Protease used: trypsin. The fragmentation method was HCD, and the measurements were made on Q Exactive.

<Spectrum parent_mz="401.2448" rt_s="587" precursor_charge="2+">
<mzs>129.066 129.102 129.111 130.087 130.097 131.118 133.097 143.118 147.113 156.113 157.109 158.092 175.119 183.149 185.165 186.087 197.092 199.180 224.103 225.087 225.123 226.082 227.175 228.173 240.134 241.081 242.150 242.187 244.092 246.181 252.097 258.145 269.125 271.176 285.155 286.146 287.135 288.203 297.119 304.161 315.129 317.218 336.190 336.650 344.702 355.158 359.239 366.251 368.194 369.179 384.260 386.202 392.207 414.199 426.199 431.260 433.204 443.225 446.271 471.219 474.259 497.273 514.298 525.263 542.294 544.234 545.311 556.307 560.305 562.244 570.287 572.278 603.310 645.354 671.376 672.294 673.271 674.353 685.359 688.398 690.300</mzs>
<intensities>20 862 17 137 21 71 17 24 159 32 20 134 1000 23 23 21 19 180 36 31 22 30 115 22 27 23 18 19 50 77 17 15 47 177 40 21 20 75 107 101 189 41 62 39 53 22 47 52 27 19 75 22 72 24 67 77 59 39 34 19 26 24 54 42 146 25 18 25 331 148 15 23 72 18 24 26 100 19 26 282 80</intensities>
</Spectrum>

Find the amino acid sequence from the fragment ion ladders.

Taking the precursor at m/z 401.2448 with its charge of 2+, we get a neutral mass of 800.475 Da.

Take water plus a proton (19.018) as the start and read the y series from the C-terminus:
y1 147.113: +128.095 = K
y2 246.181: +99.068 = V
y3 317.218: +71.037 = A
y4 431.260: +114.042 = N
y5 560.305: +129.045 = E
y6 688.398: +128.093 = K
Difference between MH+ and the last y ion: 113.08 = L/I

b series, N-terminal end first, starting from the mass of a proton (1.007):
b2 242.187: +241.180 = tentatively K + L/I, order unknown
b 556.307: +314.120 = tentatively Q + W, order unknown
Step from the final b ion to the whole peptide (MH+ - H2O): 227.16 = tentatively K + V, order unknown

The peptide IKENAVK is the match, with a theoretical mass of 800.476 Da. Note that the steps do not separate L from I.

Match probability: 99%
Annotation: y1 at 147.113, y2 at 246.181, y3 at 317.218, y4 at 431.260, y5 at 560.305, y6 at 688.398, y6++ at 344.702, b2 at 242.187, b5 at 556.307, y1-H2O at 129.102, y1-NH3 at 130.087, y5-H2O at 542.294, y6-NH3 at 671.376, y6-NH3++ at 336.190, internal NAV at 285.155, internal ENA-H2O at 297.119, internal ENA at 315.129, internal ENAV at 414.199, internal KENA at 443.225